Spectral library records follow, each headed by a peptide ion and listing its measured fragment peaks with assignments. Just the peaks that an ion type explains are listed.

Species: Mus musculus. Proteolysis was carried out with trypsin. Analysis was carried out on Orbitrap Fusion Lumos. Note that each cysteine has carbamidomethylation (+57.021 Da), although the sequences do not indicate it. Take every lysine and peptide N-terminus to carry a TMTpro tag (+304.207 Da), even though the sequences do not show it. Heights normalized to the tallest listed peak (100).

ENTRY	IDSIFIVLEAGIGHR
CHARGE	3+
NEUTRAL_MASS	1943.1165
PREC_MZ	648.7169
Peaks
Masse 110.072, Int. 12 (imm H)
Masse 120.081, Int. 100 (imm F)
Masse 158.093, Int. 4 (y1-NH3)
Masse 175.120, Int. 22 (y1)
Masse 185.166, Int. 11 (int(IV-CO))
Masse 195.088, Int. 5 (int(GH))
Masse 213.160, Int. 6 (int(IV))
Masse 215.141, Int. 3 (int(LE-CO))
Masse 233.165, Int. 4 (int(IF-CO))
Masse 243.133, Int. 3 (int(LE))
Masse 261.161, Int. 6 (int(IF))
Masse 305.217, Int. 7 (tag ion)
Masse 352.176, Int. 8 (y3-NH3)
Masse 369.201, Int. 6 (y3)
Masse 418.301, Int. 14 (b1)
Masse 505.337, Int. 3 (a2)
Masse 533.331, Int. 14 (b2)
Masse 539.307, Int. 16 (y5)
Masse 592.363, Int. 4 (a3)
Masse 593.319, Int. 5 (y6-NH3)
Masse 610.343, Int. 31 (y6)
Masse 620.360, Int. 49 (b3)
Masse 705.454, Int. 19 (a4)
Masse 715.433, Int. 10 (b4-H2O)
Masse 721.380, Int. 7 (y7-H2O)
Masse 733.442, Int. 93 (b4)
Masse 739.387, Int. 35 (y7)
Masse 852.478, Int. 50 (y8)
Masse 880.514, Int. 81 (b5)
Masse 951.546, Int. 26 (y9)
Masse 993.600, Int. 13 (b6)
Masse 1064.635, Int. 6 (y10)
Reliability: 0.99

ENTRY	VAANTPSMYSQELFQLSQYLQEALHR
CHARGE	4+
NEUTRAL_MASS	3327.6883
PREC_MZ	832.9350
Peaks
Masse 101.072, Int. 29 (imm Q)
Masse 104.054, Int. 23 (imm M)
Masse 110.072, Int. 53 (imm H)
Masse 120.081, Int. 74 (imm F)
Masse 136.077, Int. 53 (imm Y)
Masse 167.082, Int. 22 (int(PS-H2O))
Masse 175.120, Int. 46 (y1)
Masse 185.094, Int. 20 (int(PS))
Masse 216.101, Int. 30 (int(NT))
Masse 258.109, Int. 19 (int(QE))
Masse 276.136, Int. 20 (int(FQ))
Masse 305.215, Int. 33 (tag ion)
Masse 312.180, Int. 19 (y2)
Masse 316.132, Int. 22 (int(PSM))
Masse 345.142, Int. 23 (int(SQE))
Masse 376.291, Int. 22 (a1)
Masse 404.285, Int. 72 (b1)
Masse 425.267, Int. 18 (y3)
Masse 475.324, Int. 63 (b2)
Masse 496.301, Int. 25 (y4)
Masse 546.359, Int. 89 (b3)
Masse 625.346, Int. 29 (y5)
Masse 660.402, Int. 100 (b4)
Masse 753.402, Int. 30 (y6)
Masse 761.453, Int. 75 (b5)
Masse 866.483, Int. 28 (y7)
Masse 1029.549, Int. 38 (y8)
Masse 1244.641, Int. 43 (y10)
Masse 1245.645, Int. 49 (y10 isotope)
Reliability: 0.99

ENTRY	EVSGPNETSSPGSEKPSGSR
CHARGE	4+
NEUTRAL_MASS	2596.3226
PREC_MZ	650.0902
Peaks
Masse 175.119, Int. 13 (y1)
Masse 212.104, Int. 14 (int(PN))
Masse 305.216, Int. 13 (tag ion)
Masse 434.261, Int. 35 (b1)
Masse 503.262, Int. 18 (y5)
Masse 533.324, Int. 40 (b2)
Masse 602.349, Int. 16 (b3-H2O)
Masse 604.840, Int. 15 (y9^2+)
Masse 608.634, Int. 13 (y15^3+)
Masse 620.364, Int. 29 (b3)
Masse 653.366, Int. 34 (y10^2+)
Masse 659.375, Int. 21 (b4-H2O)
Masse 677.381, Int. 71 (b4)
Masse 696.873, Int. 15 (y11^2+)
Masse 740.398, Int. 24 (y12^2+)
Masse 790.913, Int. 22 (y13^2+)
Masse 1073.530, Int. 100 (y19-H2O^2+)
Reliability: 0.99

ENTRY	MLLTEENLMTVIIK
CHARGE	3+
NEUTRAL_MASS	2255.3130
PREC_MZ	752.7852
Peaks
Masse 102.055, Int. 33 (imm E)
Masse 104.053, Int. 18 (imm M)
Masse 305.218, Int. 14 (tag ion)
Masse 451.322, Int. 100 (y1)
Masse 549.344, Int. 34 (b2)
Masse 564.412, Int. 68 (y2)
Masse 662.430, Int. 66 (b3)
Masse 677.499, Int. 60 (y3)
Masse 745.470, Int. 27 (b4-H2O)
Masse 763.479, Int. 51 (b4)
Masse 877.617, Int. 20 (y5)
Masse 892.521, Int. 32 (b5)
Masse 1021.560, Int. 41 (b6)
Masse 1135.605, Int. 51 (b7)
Reliability: 0.99